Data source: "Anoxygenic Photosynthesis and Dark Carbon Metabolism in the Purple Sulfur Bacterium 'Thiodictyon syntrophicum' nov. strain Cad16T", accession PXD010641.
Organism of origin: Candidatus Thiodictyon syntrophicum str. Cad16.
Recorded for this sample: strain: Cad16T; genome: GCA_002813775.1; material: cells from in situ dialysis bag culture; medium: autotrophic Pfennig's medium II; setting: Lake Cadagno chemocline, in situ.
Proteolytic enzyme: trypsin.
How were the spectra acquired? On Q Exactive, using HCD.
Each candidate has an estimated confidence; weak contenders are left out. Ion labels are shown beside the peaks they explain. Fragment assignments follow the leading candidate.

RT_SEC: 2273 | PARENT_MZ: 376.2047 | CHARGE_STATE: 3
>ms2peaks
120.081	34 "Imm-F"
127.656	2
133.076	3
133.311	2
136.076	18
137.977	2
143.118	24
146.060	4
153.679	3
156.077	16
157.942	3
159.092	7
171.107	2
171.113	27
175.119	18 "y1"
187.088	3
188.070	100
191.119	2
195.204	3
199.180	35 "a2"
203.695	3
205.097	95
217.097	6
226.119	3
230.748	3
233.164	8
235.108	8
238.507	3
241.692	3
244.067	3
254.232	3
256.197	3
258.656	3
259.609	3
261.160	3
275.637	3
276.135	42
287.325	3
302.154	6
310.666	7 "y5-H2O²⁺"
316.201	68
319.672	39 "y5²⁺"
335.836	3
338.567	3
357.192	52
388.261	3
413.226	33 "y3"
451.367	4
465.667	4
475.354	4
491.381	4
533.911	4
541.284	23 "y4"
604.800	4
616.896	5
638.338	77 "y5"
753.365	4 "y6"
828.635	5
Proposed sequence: LLFDPQTHR (0.98)
Elemental formula: C51H79N15O14 | Calculated monoisotopic mass: 1125.5931 Da | Precursor error: -0.7 ppm | Matched intensity: 31% | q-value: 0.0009 | Protein match: Dihydrolipoyl dehydrogenase (THSYN_19235, A0A2K8UBB2) | Organism: Candidatus Thiodictyon | Observed mass: 1125.592 Da